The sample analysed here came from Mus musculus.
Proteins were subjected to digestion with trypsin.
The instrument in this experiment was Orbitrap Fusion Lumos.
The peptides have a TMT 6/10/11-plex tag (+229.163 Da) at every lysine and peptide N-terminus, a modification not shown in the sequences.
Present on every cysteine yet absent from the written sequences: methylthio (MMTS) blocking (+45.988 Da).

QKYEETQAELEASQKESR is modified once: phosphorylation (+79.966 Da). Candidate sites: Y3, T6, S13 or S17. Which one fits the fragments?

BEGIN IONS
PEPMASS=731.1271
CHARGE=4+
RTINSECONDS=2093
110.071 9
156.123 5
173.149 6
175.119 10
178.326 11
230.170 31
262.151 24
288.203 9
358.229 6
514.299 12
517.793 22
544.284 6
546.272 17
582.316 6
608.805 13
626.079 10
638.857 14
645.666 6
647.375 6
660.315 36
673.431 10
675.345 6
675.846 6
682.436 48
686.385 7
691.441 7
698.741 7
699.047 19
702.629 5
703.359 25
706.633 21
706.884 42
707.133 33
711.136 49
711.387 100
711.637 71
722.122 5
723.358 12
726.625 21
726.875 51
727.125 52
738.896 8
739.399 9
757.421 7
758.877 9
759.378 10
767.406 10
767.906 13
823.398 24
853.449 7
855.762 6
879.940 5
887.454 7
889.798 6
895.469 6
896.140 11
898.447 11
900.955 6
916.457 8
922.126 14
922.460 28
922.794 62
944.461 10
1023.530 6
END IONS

Localized to Y3: QKY(+79.97)EETQAELEASQKESR. Fits Y3, not T6: b(4)^2+ at 544.284, b(5)^2+ at 608.805 and y(13)^2+ at 853.449. Supporting ion data: y(7)^2+ at 517.793, y(9)^2+ at 638.857 and b(9)^2+ at 823.398. Fit: Y3, not S13. The modification must be on Y3, not on S17, to fit y(2) at 262.151, y(7)^2+ at 517.793 and b(9)^2+ at 823.398.

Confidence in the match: confident
Peak annotations:
| m/z | ion |
|---|---|
| 175.119 | y(1) |
| 262.151 | y(2) |
| 517.793 | y(7)^2+ |
| 582.316 | y(8)^2+ |
| 638.857 | y(9)^2+ |
| 738.896 | y(11)^2+ |
| 853.449 | y(13)^2+ |
| 358.229 | b(1) |
| 544.284 | b(4)^2+ |
| 608.805 | b(5)^2+ |
| 723.358 | b(7)^2+ |
| 758.877 | b(8)^2+ |
| 823.398 | b(9)^2+ |
| 879.940 | b(10)^2+ |
| 944.461 | b(11)^2+ |
| 887.454 | b(16)^3+ |
| 916.457 | b(17)^3+ |
| 706.633 | parent-98^4+ |
| 726.625 | parent-18^4+ |
| 726.875 | parent-17^4+ |
| 230.170 | whole tag |
| 706.884 | parent-98^4+ isotope |
| 707.133 | parent-98^4+ 2nd isotope |
| 727.125 | parent-17^4+ isotope |
| 739.399 | y(11)^2+ isotope |
| 759.378 | b(8)^2+ isotope |